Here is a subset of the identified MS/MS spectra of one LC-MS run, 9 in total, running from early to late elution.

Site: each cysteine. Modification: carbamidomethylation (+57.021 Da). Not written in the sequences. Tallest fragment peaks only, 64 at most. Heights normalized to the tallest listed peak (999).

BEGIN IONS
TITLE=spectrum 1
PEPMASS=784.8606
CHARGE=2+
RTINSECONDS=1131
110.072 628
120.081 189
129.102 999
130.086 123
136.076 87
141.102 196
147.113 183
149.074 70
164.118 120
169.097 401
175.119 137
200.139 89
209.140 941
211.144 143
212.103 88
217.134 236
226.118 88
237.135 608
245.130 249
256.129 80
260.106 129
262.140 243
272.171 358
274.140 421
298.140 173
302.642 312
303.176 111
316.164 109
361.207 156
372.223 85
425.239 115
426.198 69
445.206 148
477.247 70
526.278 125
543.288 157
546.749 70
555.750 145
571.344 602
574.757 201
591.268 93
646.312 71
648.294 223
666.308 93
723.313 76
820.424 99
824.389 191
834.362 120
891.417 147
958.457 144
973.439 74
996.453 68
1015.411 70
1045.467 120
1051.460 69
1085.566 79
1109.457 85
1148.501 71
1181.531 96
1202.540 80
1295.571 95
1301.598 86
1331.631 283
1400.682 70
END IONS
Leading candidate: FPAEQGNAASHANPAS (firm)
Molecular formula: C66H97N21O24
Residues the ladder does not order: F1-P2, G6-S10, P14-S16
Fragment matches: 274.140 (y3), 996.453 (y11), 245.130 (b2), 316.164 (b3), 445.206 (b4), 973.439 (b10), 555.750 (b11^2), 1181.531 (b12), 591.268 (b12^2), 1295.571 (b13), 648.294 (b13^2), 256.129 (y3-H2O), 546.749 (b11-H2O^2), 217.134 (a2), 298.140 (int. PAE), 426.198 (int. PAEQ), 110.072 (imm(H)), 120.081 (imm(F))

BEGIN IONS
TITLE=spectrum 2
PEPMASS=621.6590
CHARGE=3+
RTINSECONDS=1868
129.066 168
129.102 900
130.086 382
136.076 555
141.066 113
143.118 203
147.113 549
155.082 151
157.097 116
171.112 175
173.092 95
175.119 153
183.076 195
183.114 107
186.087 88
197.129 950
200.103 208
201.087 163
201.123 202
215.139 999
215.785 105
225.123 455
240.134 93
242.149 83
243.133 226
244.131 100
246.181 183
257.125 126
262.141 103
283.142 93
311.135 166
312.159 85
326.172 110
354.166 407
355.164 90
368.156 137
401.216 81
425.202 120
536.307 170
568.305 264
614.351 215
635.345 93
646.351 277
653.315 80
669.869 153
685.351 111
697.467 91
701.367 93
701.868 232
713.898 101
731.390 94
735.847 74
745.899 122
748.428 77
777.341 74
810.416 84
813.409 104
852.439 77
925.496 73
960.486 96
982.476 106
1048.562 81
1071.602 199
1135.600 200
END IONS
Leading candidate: ELEAQGVSGDKLEM[Oxidation]LVK via the M+1 peak (firm)
Molecular formula: C79H136N20O29S
Protein: Glucose-6-phosphate isomerase (PGI, A7LKP5)
Location: 439-455
Residues the ladder does not order: E1-L2, A4-Q5, G6-V7, G9-K11, E13-L15
Fragment matches: 147.113 (y1), 246.181 (y2), 635.345 (y5), 748.428 (y6), 1048.562 (y9), 1135.600 (y10), 568.305 (y10^2), 646.351 (y12^2), 745.899 (y14^2), 810.416 (y15^2), 243.133 (b2), 129.102 (y1-H2O), 130.086 (y1-NH3), 1071.602 (y10-CH4SO), 536.307 (y10-CH4SO^2), 614.351 (y12-CH4SO^2), 701.367 (y13-H2O^2), 701.868 (y13-NH3^2), 713.898 (y14-CH4SO^2), 225.123 (b2-H2O), 354.166 (b3-H2O), 425.202 (b4-H2O), 215.139 (a2), 244.131 (int. GVS), 257.125 (int. AQG)

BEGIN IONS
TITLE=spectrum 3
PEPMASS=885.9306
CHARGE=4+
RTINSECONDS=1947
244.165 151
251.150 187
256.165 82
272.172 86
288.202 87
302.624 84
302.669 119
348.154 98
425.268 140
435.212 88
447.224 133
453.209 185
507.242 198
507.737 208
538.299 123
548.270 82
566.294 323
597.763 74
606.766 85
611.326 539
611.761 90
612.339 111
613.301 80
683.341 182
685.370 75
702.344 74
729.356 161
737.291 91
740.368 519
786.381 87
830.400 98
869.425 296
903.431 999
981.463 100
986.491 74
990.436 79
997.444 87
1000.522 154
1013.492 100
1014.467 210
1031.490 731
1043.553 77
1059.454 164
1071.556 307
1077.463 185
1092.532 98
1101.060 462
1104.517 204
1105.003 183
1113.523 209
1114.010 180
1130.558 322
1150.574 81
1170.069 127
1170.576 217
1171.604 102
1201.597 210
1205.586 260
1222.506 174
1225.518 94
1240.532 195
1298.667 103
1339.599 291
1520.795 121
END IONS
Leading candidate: VSEHLYTCSYVPSRPGQYTLAVQYEGEHIR via the M+1 peak (firm)
Molecular formula: C157H235N43O49S
Protein: Filamin (EmuJ_000859700, A0A068YFL8)
Location: 514-543
Residues the ladder does not order: V1-H4, P12-Q17, Y18-T19, G26-H28, I29-R30
Fragment matches: 288.202 (y2), 611.326 (y5), 740.368 (y6), 903.431 (y7), 1031.490 (y8), 1130.558 (y9), 1201.597 (y10), 1101.060 (y19^2), 453.209 (b4), 566.294 (b5), 729.356 (b6), 830.400 (b7), 990.436 (b8), 1077.463 (b9), 1240.532 (b10), 1339.599 (b11), 981.463 (b17^2), 1113.523 (b19^2), 1170.069 (b20^2), 1205.586 (b21^2), 1014.467 (y8-NH3), 507.242 (y8-H2O^2), 507.737 (y8-NH3^2), 1059.454 (b9-H2O), 611.761 (b10-H2O^2), 1104.517 (b19-H2O^2), 1105.003 (b19-NH3^2), 538.299 (a5), 251.150 (int. HL), 447.224 (int. SYVP), 1170.576 (b20^2+i)

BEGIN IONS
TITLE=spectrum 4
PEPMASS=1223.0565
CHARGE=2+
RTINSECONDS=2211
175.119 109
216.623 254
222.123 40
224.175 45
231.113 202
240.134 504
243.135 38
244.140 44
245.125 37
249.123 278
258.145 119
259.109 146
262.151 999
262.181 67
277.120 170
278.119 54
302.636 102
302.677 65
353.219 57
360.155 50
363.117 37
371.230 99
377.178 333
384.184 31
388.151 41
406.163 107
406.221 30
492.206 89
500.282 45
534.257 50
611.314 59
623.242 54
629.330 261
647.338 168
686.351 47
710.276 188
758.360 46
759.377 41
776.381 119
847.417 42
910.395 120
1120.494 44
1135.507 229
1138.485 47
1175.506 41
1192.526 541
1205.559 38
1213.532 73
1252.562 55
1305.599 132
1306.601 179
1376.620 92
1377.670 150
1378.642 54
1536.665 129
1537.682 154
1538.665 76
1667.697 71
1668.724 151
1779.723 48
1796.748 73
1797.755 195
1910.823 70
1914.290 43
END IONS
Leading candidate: EFEKLEMCALGPQSLSMDDSR via the M+2 peak (firm)
Molecular formula: C101H163N27O37S3
Protein: Calpain A (EmuJ_000911200, A0A068Y9K5)
Location: 402-422
Residues the ladder does not order: E1-F2, C8-A9, P12-Q13, S14-L15
Fragment matches: 175.119 (y1), 262.151 (y2), 377.178 (y3), 492.206 (y4), 623.242 (y5), 710.276 (y6), 910.395 (y8), 1135.507 (y10), 1192.526 (y11), 1305.599 (y12), 1536.665 (y14), 1667.697 (y15), 1796.748 (y16), 277.120 (b2), 406.163 (b3), 534.257 (b4), 647.338 (b5), 776.381 (b6), 1138.485 (b9), 244.140 (y2-H2O), 245.125 (y2-NH3), 360.155 (y3-NH3), 1175.506 (y11-NH3), 1779.723 (y16-NH3), 259.109 (b2-H2O), 388.151 (b3-H2O), 629.330 (b5-H2O), 758.360 (b6-H2O), 1120.494 (b9-H2O), 249.123 (a2), 1213.532 (p-NH3^2), 240.134 (int. EK-H2O), 243.135 (int. LE), 258.145 (int. EK), 353.219 (int. EKL-H2O), 363.117 (int. MCA), 371.230 (int. EKL), 1306.601 (y12+i), 1537.682 (y14+i), 1797.755 (y16+i)

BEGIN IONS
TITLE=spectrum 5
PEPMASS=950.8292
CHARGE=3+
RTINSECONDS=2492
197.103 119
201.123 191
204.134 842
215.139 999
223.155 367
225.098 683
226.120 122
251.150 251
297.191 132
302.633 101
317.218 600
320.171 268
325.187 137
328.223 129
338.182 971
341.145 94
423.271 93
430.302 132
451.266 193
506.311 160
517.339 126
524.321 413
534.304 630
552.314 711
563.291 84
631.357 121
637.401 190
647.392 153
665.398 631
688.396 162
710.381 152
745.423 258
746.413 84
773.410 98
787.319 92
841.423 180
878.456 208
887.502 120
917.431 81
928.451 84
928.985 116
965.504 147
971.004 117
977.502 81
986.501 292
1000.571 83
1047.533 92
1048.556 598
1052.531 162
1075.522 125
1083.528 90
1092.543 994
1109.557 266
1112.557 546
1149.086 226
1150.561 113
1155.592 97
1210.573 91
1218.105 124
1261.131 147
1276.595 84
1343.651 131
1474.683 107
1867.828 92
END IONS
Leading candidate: TIISHIPDDRLIMSFGSGYGGNSLLGK via the M+2 peak (firm)
Molecular formula: C126H202N34O39S
Residues the ladder does not order: T1-I2, S4-H5, P7-D8, R10-I12, S14-F15, G21-N22, G26-K27
Fragment matches: 204.134 (y2), 317.218 (y3), 430.302 (y4), 517.339 (y5), 688.396 (y7), 745.423 (y8), 965.504 (y10), 1052.531 (y11), 1109.557 (y12), 1343.651 (y14), 1474.683 (y15), 928.985 (y18^2), 986.501 (y19^2), 1092.543 (y21^2), 1149.086 (y22^2), 1261.131 (y24^2), 215.139 (b2), 328.223 (b3), 552.314 (b5), 665.398 (b6), 971.004 (b18^2), 977.502 (y19-H2O^2), 1083.528 (y21-H2O^2), 534.304 (b5-H2O), 647.392 (b6-H2O), 524.321 (a5), 637.401 (a6), 197.103 (int. SH-CO), 201.123 (int. IS), 223.155 (int. HI-CO), 225.098 (int. SH), 251.150 (int. HI), 320.171 (int. ISH-H2O), 338.182 (int. ISH), 451.266 (int. IISH), 710.381 (int. PDDRLI)

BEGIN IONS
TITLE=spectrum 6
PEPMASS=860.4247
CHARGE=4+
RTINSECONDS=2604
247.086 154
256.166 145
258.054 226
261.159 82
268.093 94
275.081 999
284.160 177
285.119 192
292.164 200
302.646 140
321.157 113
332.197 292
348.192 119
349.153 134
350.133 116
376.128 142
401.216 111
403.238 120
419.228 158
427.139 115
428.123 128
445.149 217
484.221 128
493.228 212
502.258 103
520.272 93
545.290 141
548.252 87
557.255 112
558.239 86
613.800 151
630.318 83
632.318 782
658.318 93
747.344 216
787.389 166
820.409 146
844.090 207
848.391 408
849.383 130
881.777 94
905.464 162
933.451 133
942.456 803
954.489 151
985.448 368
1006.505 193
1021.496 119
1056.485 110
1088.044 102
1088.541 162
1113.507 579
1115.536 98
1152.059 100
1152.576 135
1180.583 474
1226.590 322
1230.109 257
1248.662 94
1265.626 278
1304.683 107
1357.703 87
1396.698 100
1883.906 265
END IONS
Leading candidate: NCTSLFAIAVGGAYKPGEGFGIIGAHTDSPCLR via the M+2 peak (firm)
Molecular formula: C151H234N42O46S2
Protein: Aspartyl aminopeptidase (EmuJ_001083400, A0A068YIJ3)
Location: 695-727
Residues the ladder does not order: N1-C2, S4-L5, G12-A13, P16-F20, G21-I22, P30-R33
Fragment matches: 545.290 (y4), 632.318 (y5), 747.344 (y6), 848.391 (y7), 985.448 (y8), 493.228 (y8^2), 1056.485 (y9), 1113.507 (y10), 557.255 (y10^2), 1226.590 (y11), 613.800 (y11^2), 1396.698 (y13), 1883.906 (y18), 942.456 (y18^2), 1006.505 (y19^2), 1088.044 (y20^2), 1152.059 (y22^2), 1180.583 (y23^2), 787.389 (y23^3), 1230.109 (y24^2), 820.409 (y24^3), 1265.626 (y25^2), 844.090 (y25^3), 881.777 (y26^3), 1357.703 (y27^2), 905.464 (y27^3), 954.489 (y28^3), 275.081 (b2), 376.128 (b3), 484.221 (y8-H2O^2), 548.252 (y10-H2O^2), 933.451 (y18-H2O^2), 258.054 (b2-NH3), 445.149 (b4-H2O), 558.239 (b5-H2O), 247.086 (a2), 256.166 (int. AIA), 261.159 (int. LF), 292.164 (int. YK), 332.197 (int. LFA), 348.192 (int. SLF), 349.153 (int. GGAY), 419.228 (int. SLFA), 1088.541 (y20^2+i)

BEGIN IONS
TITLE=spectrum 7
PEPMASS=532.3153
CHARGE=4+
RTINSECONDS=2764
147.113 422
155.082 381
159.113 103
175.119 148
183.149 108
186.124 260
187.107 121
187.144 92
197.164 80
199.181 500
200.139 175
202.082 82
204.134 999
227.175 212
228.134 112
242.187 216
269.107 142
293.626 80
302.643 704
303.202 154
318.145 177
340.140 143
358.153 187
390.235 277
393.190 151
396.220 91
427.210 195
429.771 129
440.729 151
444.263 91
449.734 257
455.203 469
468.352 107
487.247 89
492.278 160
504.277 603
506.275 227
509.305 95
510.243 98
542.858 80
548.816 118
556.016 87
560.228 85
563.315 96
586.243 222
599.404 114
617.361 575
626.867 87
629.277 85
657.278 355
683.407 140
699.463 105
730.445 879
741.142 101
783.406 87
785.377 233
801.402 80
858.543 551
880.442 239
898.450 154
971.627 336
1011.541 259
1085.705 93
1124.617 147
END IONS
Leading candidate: AAPGYHMAKLIIKLINSVGK via the M+2 peak (firm)
Molecular formula: C98H166N26O24S
Residues the ladder does not order: A1-K9
Fragment matches: 147.113 (y1), 204.134 (y2), 303.202 (y3), 390.235 (y4), 504.277 (y5), 617.361 (y6), 730.445 (y7), 858.543 (y8), 429.771 (y8^2), 971.627 (y9), 542.858 (y10^2), 599.404 (y11^2), 186.124 (y2-H2O), 187.107 (y2-NH3), 487.247 (y5-NH3), 318.145 (int. PGY), 358.153 (int. GYH), 444.263 (int. MAKL), 455.203 (int. PGYH), 468.352 (int. KLII), 586.243 (int. PGYHM), 657.278 (int. PGYHMA)

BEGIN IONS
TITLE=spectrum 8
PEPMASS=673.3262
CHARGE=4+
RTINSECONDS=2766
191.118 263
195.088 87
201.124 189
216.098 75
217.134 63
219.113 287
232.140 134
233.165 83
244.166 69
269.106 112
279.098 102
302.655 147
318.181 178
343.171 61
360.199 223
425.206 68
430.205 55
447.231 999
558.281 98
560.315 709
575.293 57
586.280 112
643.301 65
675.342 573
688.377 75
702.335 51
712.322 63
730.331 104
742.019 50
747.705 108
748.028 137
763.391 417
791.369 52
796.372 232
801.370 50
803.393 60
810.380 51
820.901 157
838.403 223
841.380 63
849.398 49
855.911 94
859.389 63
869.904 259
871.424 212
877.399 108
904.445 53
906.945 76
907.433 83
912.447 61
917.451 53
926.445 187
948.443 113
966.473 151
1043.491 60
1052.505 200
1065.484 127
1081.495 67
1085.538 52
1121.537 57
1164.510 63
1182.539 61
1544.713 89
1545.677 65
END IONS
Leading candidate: FAVMHGSFATDGVRDFLYDLSQGR via the M+1 peak (firm)
Molecular formula: C120H177N33O36S
Protein: protein disulfide-isomerase (EmuJ_001002700, A0A068YG56)
Location: 383-406
Residues the ladder does not order: F1-A2, M4-H5, G12-D15, G23-R24
Fragment matches: 232.140 (y2), 360.199 (y3), 447.231 (y4), 560.315 (y5), 675.342 (y6), 838.403 (y7), 763.391 (y13^2), 820.901 (y14^2), 871.424 (y15^2), 906.945 (y16^2), 1052.505 (y19^2), 791.369 (y21^3), 219.113 (b2), 318.181 (b3), 586.280 (b5), 643.301 (b6), 730.331 (b7), 877.399 (b8), 948.443 (b9), 1164.510 (b11), 796.372 (b15^2), 869.904 (b16^2), 926.445 (b17^2), 1065.484 (b19^2), 343.171 (y3-NH3), 430.205 (y4-NH3), 1043.491 (y19-H2O^2), 712.322 (b7-H2O), 859.389 (b8-H2O), 191.118 (a2), 558.281 (a5), 702.335 (a7), 195.088 (int. HG), 201.124 (int. LS), 216.098 (int. SQ), 269.106 (int. MH), 279.098 (int. YD)

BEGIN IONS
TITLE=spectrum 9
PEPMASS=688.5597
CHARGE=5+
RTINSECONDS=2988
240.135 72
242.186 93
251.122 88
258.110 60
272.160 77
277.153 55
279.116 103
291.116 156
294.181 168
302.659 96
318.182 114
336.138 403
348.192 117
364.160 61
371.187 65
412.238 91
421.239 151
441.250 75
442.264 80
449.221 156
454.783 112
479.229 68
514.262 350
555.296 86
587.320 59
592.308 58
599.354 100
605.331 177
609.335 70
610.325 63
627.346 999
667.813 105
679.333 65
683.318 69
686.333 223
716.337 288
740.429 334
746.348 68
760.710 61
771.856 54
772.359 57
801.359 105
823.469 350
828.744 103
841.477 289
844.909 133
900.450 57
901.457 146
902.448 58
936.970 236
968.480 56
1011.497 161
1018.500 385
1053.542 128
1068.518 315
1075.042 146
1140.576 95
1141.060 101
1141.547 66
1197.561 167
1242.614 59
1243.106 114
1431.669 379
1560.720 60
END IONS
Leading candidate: KQGAELLTIGFMIYALKEPHEGPLDMNFFK via the M+1 peak (firm)
Molecular formula: C160H245N37O43S2
Protein: Calpain A (EmuJ_000911200, A0A068Y9K5)
Location: 490-519
Residues the ladder does not order: K1-E5, G10-F11, P23-L24, F29-K30
Fragment matches: 294.181 (y2), 441.250 (y3), 555.296 (y4), 686.333 (y5), 801.359 (y6), 1011.497 (y8), 1068.518 (y9), 1197.561 (y10), 667.813 (y11^2), 1431.669 (y12), 716.337 (y12^2), 1560.720 (y13), 844.909 (y14^2), 901.457 (y15^2), 936.970 (y16^2), 1018.500 (y17^2), 679.333 (y17^3), 1075.042 (y18^2), 760.710 (y19^3), 1242.614 (y21^2), 828.744 (y21^3), 514.262 (b5), 627.346 (b6), 740.429 (b7), 841.477 (b8), 421.239 (b8^2), 277.153 (y2-NH3), 771.856 (y13-H2O^2), 240.135 (b2-NH3), 609.335 (b6-H2O), 610.325 (b6-NH3), 823.469 (b8-H2O), 412.238 (b8-H2O^2), 599.354 (a6), 242.186 (int. LK), 251.122 (int. FM-CO), 258.110 (int. GAE), 272.160 (int. TIG), 279.116 (int. FM), 318.182 (int. IGF), 336.138 (int. GFM), 348.192 (int. IYA), 364.160 (int. EPH), 442.264 (int. ALKE), 449.221 (int. IGFM), 479.229 (int. MIYA), 772.359 (y13-H2O^2+i), 1243.106 (y21^2+i)

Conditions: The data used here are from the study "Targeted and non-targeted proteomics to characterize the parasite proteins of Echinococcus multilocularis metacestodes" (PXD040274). The sample derives from Echinococcus multilocularis. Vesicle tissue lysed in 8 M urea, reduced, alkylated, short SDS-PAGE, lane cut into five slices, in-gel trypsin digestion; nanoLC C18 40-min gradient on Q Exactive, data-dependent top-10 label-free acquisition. Sample details: material: metacestode vesicle tissue; method: nanoLC C18, Q Exactive, data-dependent label-free. The enzyme used for digestion was trypsin. Fragmentation was done with HCD.